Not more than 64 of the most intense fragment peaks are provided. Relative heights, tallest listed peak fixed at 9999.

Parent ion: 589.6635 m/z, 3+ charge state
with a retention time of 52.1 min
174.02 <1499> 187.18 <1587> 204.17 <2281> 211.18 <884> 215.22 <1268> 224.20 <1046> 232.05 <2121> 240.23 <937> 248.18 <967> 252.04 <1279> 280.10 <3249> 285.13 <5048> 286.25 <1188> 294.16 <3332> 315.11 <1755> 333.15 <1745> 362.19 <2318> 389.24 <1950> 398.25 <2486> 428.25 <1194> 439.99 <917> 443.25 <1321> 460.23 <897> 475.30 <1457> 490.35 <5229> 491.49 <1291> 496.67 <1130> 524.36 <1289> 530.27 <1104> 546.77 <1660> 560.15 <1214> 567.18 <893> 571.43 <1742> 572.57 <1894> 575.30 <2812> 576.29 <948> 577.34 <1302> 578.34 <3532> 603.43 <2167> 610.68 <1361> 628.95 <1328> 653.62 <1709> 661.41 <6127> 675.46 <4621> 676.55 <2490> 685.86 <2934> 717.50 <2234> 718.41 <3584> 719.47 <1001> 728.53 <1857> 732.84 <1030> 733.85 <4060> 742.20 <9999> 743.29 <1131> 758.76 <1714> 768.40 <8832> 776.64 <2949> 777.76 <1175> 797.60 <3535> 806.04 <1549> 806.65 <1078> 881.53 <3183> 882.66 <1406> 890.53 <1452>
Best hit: [Carbamidomethyl]-VQLLHTQNTSLINTK
How sure: 85%
Close rivals: none of these, 15%
Modified residues: carbamidomethylation on the N-terminus
Elemental formula: C76H131N23O25
Intensity explained: 27%
Backbone bonds with an ion: 9 of 14
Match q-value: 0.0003
Labelled peaks:
y2: 248.18
y3: 362.19
y4: 475.30
y6: 675.46
y8: 890.53
y11++: 628.95
y12++: 685.86
y13++: 742.20
y14++: 806.04
b2: 285.13
b3: 398.25
b9++: 546.77
y6 13C: 676.55

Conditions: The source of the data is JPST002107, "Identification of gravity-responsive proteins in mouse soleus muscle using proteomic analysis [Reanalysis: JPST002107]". organism=Mus musculus. Proteolysis was carried out with trypsin. Instrument: LTQ Orbitrap Elite (fragmentation by CID). The fragment scans are low resolution (about ±0.5 m/z).